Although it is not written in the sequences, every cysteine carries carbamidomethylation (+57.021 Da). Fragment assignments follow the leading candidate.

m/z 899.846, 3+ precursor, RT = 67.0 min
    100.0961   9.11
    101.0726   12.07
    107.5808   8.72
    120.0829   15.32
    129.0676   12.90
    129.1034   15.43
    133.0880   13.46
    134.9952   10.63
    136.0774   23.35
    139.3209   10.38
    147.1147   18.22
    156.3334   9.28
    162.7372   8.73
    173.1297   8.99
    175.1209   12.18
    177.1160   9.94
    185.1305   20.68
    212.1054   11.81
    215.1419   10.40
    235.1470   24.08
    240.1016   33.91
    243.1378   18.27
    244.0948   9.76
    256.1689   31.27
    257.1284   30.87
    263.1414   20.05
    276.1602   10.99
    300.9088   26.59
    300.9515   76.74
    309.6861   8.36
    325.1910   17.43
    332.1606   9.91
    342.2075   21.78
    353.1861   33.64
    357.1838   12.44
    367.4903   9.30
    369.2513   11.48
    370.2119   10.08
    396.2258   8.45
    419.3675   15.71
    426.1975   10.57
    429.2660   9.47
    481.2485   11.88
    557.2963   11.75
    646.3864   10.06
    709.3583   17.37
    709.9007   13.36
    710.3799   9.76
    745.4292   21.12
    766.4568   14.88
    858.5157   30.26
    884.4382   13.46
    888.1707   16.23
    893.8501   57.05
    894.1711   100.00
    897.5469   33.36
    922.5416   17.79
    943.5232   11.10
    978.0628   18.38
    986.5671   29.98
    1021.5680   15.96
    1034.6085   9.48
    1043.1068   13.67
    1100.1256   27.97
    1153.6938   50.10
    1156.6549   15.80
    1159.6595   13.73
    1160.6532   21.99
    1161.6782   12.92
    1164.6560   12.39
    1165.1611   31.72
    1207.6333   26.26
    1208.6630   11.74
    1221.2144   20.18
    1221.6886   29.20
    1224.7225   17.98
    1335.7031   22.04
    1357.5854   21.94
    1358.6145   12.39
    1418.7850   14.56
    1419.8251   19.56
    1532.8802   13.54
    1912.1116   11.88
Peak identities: 147.1147: y1, 276.1602: y2, 897.5469: y8, 1418.7850: y12, 709.9007: y12^2+, 766.4568: y13^2+, 858.5157: y15^2+, 922.5416: y16^2+, 986.5671: y17^2+, 1043.1068: y18^2+, 1100.1256: y19^2+, 1164.6560: y20^2+, 1221.2144: y21^2+, 257.1284: b2, 370.2119: b3, 129.1034: y1-H2O, 557.2963: y5-NH3, 978.0628: y17-NH3^2+, 1034.6085: y18-NH3^2+, 240.1016: b2-NH3, 353.1861: b3-NH3, 481.2485: b4-H2O, 709.3583: b6-NH3, 101.0726: a1, 342.2075: a3, 893.8501: p-H2O^3+, 894.1711: p-NH3^3+, 136.0774: Imm-Y, 1165.1611: y20^2+ iso1
Plausible peptides:
1) QQLENLQQALLTYEKPLLNALEK (99%)
Modified residues: none; Elemental formula: C121H201N31O38; Share of listed intensity explained: 44%; Cleavages seen: 12 of 22; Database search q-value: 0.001; Order not fixed by the main ion series: A9-L10, T12-K15, P16-L21

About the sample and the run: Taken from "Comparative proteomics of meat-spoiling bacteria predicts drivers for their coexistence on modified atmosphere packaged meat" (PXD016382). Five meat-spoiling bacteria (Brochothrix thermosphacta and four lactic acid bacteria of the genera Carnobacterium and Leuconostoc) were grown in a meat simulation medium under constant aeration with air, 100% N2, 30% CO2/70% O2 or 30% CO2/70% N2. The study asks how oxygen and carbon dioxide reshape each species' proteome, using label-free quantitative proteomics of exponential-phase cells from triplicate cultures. The sample: material: bacterial cells; medium: meat simulation medium; time: exponential growth phase. Proteins were subjected to digestion with trypsin. Instrument = Q Exactive HF-X; fragmentation = HCD.